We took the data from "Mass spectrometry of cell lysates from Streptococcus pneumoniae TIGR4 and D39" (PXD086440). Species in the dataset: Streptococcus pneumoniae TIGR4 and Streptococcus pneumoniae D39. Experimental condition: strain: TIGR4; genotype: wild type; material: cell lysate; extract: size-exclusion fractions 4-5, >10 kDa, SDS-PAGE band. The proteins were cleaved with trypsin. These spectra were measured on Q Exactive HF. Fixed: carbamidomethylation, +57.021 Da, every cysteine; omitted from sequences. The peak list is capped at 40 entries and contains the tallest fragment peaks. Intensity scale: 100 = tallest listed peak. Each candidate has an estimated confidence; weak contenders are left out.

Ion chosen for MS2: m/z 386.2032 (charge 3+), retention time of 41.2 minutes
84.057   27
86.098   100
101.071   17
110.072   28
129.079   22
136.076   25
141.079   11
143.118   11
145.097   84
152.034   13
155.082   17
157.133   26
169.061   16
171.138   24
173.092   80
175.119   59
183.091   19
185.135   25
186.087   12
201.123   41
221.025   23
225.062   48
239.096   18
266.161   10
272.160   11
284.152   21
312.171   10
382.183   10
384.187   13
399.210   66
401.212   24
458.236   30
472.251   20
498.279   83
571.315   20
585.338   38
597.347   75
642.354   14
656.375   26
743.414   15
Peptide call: GQDLTALSSHK (very strong, 99%)
Modified residues: none; Molecular formula: C48H81N15O18; Theoretical neutral mass: 1155.5884 Da; Precursor error: -0.5 ppm; Cleavages seen: 5 of 10; Taxon: Streptococcus pneumoniae; Residues the ladder does not order: G1-Q2, D3-L4, S8-K11
What each peak is: Imm-L/I 86.098; Imm-Q 101.071; Imm-H 110.072; b2-NH3 169.061; b2 186.087; y2-H2O 266.161; y4 458.236; y5 571.315; y6 642.354; y7 743.414
Probably co-isolated: IALAPER (2+), giving y1 175.119; y3 401.212; y4 472.251; y5 585.338; y6 656.375